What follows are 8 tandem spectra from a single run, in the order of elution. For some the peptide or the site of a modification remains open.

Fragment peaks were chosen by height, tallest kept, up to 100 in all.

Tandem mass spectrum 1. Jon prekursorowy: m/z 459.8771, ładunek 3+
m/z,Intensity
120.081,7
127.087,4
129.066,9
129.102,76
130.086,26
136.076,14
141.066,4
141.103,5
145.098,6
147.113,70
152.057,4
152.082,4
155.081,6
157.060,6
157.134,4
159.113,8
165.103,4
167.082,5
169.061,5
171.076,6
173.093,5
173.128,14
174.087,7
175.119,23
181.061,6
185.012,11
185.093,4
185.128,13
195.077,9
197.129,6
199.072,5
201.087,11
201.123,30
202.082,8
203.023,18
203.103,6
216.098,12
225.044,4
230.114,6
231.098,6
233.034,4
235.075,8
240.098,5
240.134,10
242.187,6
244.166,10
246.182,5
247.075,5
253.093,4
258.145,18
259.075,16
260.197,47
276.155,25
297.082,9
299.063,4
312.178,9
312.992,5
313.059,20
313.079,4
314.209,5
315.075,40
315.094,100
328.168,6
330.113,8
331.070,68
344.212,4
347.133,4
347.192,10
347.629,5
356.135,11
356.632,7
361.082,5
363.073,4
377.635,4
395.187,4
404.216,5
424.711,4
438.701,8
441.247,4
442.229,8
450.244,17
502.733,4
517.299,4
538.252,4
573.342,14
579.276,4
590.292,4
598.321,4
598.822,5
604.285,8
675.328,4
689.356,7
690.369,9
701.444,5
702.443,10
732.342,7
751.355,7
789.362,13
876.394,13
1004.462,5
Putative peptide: NSTAGASGGAYEHR [highly likely, 90%]
Identified fragments: 175.119 -> y1 | 312.178 -> y2 | 604.285 -> y4 | 675.328 -> y5 | 732.342 -> y6 | 789.362 -> y7 | 395.187 -> y7++ | 876.394 -> y8 | 438.701 -> y8++ | 1004.462 -> y10 | 502.733 -> y10++ | 538.252 -> y11++ | 202.082 -> b2 | 174.087 -> a2 | 136.076 -> imm Y

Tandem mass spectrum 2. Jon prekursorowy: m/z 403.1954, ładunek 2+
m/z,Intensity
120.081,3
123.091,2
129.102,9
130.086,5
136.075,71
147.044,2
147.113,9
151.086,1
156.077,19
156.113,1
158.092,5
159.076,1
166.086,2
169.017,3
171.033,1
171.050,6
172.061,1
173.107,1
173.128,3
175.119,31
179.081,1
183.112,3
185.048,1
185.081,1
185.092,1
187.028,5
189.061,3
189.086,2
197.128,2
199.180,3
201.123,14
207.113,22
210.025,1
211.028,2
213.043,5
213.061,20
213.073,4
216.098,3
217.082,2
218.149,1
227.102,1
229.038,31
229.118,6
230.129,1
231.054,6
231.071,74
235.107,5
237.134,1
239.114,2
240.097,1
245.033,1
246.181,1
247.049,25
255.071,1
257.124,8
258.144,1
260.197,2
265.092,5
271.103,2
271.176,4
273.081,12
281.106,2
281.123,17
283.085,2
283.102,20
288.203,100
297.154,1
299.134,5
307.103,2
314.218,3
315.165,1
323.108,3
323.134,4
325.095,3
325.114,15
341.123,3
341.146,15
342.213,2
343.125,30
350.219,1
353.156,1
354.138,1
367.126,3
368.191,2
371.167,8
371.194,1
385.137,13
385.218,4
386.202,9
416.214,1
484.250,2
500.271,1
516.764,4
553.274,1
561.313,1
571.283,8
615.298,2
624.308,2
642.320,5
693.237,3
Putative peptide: YASINTH [highly likely, 95%]
Identified fragments: 156.077 -> y1 | 257.124 -> y2 | 371.167 -> y3 | 484.250 -> y4 | 571.283 -> y5 | 642.320 -> y6 | 235.107 -> b2 | 239.114 -> y2-H2O | 353.156 -> y3-H2O | 354.138 -> y3-NH3 | 553.274 -> y5-H2O | 624.308 -> y6-H2O | 207.113 -> a2 | 297.154 -> int. SIN-H2O | 315.165 -> int. SIN | 386.202 -> int. ASIN | 416.214 -> int. SINT | 136.075 -> imm Y

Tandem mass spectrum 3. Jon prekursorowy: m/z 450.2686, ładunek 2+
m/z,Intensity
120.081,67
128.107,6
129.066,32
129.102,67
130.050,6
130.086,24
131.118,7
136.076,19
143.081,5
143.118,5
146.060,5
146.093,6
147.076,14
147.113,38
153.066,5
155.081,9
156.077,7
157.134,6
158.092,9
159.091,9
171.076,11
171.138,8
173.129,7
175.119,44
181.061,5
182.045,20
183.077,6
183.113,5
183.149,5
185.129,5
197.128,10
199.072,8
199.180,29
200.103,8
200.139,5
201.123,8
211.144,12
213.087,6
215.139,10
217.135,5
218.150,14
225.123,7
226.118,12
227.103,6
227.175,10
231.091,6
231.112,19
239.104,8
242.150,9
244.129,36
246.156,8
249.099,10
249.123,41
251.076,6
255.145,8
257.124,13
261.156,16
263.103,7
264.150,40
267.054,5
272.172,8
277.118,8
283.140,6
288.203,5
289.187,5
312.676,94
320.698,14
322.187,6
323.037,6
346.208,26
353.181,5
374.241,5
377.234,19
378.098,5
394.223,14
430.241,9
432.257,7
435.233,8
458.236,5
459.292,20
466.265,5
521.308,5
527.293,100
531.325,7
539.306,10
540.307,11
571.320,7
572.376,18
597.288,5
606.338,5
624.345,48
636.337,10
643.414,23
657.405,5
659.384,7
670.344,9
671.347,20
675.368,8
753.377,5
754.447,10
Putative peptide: GAQALLGAAK [almost certain, 99%]
Identified fragments: 147.113 -> y1 | 218.150 -> y2 | 289.187 -> y3 | 346.208 -> y4 | 459.292 -> y5 | 572.376 -> y6 | 643.414 -> y7 | 129.066 -> b2 | 257.124 -> b3 | 129.102 -> y1-H2O | 130.086 -> y1-NH3 | 200.139 -> y2-H2O | 201.123 -> y2-NH3 | 754.447 -> y8-NH3

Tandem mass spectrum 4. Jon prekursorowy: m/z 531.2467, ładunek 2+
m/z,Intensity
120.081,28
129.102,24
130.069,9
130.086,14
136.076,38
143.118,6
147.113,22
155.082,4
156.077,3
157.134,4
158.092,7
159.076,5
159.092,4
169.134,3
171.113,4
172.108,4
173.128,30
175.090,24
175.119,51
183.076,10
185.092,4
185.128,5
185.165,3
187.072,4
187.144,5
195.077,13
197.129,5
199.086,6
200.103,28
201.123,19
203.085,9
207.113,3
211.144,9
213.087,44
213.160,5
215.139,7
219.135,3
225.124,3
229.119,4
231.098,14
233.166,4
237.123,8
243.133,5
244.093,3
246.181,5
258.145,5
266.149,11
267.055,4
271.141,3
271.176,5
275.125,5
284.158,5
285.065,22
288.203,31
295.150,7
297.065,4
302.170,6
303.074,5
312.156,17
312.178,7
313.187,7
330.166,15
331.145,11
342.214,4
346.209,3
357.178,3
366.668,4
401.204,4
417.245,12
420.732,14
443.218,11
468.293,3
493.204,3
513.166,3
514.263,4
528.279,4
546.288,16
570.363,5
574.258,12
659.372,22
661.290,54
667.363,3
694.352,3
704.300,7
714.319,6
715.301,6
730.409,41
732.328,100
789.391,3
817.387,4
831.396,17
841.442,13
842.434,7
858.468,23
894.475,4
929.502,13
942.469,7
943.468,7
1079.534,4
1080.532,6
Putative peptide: (+42.01)-STVASMMHR [highly likely, 90%]
Identified fragments: 175.119 -> y1 | 312.178 -> y2 | 443.218 -> y3 | 574.258 -> y4 | 661.290 -> y5 | 331.145 -> y5++ | 732.328 -> y6 | 366.668 -> y6++ | 831.396 -> y7 | 231.098 -> b2 | 330.166 -> b3 | 401.204 -> b4 | 158.092 -> y1-NH3 | 295.150 -> y2-NH3 | 714.319 -> y6-H2O | 715.301 -> y6-NH3 | 213.087 -> b2-H2O | 312.156 -> b3-H2O | 302.170 -> a3 | 258.145 -> int. VAS

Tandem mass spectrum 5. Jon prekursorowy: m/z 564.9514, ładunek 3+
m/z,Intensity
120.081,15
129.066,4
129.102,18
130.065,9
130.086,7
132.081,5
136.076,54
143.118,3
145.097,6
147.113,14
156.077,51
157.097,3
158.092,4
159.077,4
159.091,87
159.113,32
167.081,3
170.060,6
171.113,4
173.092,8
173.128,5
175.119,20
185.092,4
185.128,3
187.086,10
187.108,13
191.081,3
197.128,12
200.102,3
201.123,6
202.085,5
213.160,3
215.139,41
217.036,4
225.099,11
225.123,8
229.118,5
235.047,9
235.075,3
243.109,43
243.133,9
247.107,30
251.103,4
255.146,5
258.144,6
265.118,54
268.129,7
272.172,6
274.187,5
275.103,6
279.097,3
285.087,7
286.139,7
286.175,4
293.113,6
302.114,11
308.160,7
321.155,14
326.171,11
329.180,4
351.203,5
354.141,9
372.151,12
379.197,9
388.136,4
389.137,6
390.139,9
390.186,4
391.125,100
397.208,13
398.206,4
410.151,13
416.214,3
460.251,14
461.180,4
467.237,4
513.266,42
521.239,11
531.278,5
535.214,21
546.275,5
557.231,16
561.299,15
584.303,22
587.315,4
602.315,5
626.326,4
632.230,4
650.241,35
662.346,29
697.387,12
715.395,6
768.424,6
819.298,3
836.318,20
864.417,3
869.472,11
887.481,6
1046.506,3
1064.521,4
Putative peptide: SVANSGLSDSLTTSTPR [highly likely, 90%]
Identified fragments: 175.119 -> y1 | 272.172 -> y2 | 460.251 -> y4 | 561.299 -> y5 | 662.346 -> y6 | 1064.521 -> y10 | 187.108 -> b2 | 258.144 -> b3 | 158.092 -> y1-NH3 | 255.146 -> y2-NH3 | 1046.506 -> y10-H2O | 159.113 -> a2

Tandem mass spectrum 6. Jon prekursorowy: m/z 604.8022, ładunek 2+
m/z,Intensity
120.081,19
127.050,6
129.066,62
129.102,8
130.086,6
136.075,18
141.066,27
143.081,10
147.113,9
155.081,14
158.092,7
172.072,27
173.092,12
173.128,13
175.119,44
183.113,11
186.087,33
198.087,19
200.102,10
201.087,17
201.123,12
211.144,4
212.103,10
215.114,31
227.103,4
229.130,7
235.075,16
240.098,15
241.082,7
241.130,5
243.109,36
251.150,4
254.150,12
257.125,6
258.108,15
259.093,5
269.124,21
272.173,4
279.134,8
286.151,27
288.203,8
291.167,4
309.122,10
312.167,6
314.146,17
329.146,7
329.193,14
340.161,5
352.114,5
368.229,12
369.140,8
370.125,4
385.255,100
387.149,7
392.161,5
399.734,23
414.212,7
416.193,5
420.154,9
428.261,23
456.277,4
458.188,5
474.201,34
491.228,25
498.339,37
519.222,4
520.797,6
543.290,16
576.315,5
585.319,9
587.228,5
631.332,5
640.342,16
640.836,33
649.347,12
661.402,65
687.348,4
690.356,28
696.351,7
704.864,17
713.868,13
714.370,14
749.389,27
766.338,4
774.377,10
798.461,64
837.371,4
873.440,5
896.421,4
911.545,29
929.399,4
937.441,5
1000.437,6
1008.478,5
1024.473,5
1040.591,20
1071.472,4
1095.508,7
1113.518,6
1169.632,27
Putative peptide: ISAYSALSHPY [highly likely, 90%]
Identified fragments: 279.134 -> y2 | 416.193 -> y3 | 687.348 -> y6 | 774.377 -> y7 | 937.441 -> y8 | 1008.478 -> y9 | 1095.508 -> y10 | 201.123 -> b2 | 183.113 -> b2-H2O | 254.150 -> b3-H2O | 173.128 -> a2 | 136.075 -> imm Y

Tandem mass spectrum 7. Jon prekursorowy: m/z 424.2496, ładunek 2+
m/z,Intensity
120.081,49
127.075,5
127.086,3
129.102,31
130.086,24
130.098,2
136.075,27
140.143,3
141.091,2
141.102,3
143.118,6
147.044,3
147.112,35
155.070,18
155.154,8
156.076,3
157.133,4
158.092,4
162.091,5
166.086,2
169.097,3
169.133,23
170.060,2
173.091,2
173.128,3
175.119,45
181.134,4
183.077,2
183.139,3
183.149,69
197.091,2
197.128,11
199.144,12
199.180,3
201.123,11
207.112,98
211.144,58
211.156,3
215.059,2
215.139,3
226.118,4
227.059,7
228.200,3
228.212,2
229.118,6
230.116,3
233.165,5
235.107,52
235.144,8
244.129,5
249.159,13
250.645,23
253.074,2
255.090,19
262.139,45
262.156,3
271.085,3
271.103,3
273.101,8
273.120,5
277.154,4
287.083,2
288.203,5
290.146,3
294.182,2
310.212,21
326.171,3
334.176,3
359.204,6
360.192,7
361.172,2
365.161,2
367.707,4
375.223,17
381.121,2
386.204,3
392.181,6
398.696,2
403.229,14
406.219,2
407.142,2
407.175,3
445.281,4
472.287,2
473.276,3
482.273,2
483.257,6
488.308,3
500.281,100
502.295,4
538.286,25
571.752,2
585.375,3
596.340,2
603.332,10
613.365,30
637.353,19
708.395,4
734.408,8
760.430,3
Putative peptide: (+26.02)-LAVYIDK [more likely than not, 80%]
Identified fragments: 147.112 -> y1 | 262.139 -> y2 | 375.223 -> y3 | 538.286 -> y4 | 637.353 -> y5 | 708.395 -> y6 | 211.144 -> b2 | 310.212 -> b3 | 473.276 -> b4 | 129.102 -> y1-H2O | 130.086 -> y1-NH3 | 244.129 -> y2-H2O | 183.149 -> a2 | 445.281 -> a4 | 334.176 -> int. AVY | 392.181 -> int. YID | 136.075 -> imm Y

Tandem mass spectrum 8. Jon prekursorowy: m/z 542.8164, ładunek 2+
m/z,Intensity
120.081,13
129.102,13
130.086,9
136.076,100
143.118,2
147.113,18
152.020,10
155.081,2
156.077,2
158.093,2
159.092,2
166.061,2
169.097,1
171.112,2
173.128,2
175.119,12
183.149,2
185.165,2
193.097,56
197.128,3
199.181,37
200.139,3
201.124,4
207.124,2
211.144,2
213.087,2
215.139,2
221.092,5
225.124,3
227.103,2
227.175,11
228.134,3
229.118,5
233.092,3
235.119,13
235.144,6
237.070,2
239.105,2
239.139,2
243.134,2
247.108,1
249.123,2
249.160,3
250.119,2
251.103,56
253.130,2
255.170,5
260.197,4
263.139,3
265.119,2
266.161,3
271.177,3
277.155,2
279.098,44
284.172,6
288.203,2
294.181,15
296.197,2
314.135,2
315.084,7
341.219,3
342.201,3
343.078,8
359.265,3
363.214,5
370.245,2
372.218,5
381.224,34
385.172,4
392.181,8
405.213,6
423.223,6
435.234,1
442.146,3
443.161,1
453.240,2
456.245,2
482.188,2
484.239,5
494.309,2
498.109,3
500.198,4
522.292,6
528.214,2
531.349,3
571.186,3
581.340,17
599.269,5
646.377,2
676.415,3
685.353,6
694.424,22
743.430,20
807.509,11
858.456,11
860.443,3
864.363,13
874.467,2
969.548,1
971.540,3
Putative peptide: LLDPDTAVLK [almost certain, 99%]
Identified fragments: 147.113 -> y1 | 260.197 -> y2 | 359.265 -> y3 | 531.349 -> y5 | 646.377 -> y6 | 743.430 -> y7 | 372.218 -> y7++ | 858.456 -> y8 | 971.540 -> y9 | 227.175 -> b2 | 342.201 -> b3 | 129.102 -> y1-H2O | 130.086 -> y1-NH3 | 363.214 -> y7-H2O++ | 199.181 -> a2

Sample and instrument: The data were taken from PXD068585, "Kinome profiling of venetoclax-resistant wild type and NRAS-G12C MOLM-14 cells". The biological source of the sample is Homo sapiens. The study asks how acute myeloid leukemia cells become resistant to venetoclax and gilteritinib, with RAS pathway stimulation as the suspected cause. Kinome profiling by multiplexed kinase inhibitor bead enrichment compared MOLM-14 cells with wild type or G12C-mutant NRAS, either treatment-naive or venetoclax resistant. Proteins were subjected to digestion with trypsin. Mass spectrometer Q Exactive HF, fragmentation HCD.